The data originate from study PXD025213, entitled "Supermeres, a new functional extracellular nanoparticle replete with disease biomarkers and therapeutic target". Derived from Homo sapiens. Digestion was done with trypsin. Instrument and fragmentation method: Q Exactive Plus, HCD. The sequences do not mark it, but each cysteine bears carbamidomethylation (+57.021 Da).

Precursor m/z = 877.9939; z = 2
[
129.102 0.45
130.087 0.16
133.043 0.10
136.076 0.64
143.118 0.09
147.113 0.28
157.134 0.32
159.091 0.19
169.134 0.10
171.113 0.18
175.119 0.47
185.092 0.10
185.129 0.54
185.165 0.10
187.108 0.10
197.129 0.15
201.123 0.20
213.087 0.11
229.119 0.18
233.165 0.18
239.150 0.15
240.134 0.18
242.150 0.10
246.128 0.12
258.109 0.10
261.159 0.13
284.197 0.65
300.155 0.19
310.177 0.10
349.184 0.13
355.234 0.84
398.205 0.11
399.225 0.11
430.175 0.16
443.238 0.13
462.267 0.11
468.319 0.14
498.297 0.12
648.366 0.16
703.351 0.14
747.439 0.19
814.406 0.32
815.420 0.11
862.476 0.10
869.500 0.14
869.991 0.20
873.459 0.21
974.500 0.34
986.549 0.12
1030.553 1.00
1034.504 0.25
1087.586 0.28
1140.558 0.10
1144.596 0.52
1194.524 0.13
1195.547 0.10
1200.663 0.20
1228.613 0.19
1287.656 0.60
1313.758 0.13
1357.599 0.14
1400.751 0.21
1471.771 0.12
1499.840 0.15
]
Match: AIVAIE(+14.02)NPADVSVISSR (fairly high)
Theoretical neutral mass: 1753.9574 Da
Cleavages seen: 11 of 16
Residues whose order the peaks leave open: A1-I2, P8-D10, S12-V13
Peak identities: 175.119 y1, 349.184 y3, 462.267 y4, 648.366 y6, 747.439 y7, 1030.553 y10, 1144.596 y11, 1287.656 y12, 1400.751 y13, 1471.771 y14, 185.129 b2, 284.197 b3, 355.234 b4, 468.319 b5, 157.134 a2, 143.118 internal VA-CO, 171.113 internal VA, 187.108 internal VS, 201.123 internal IS, 258.109 internal E(+14.02)N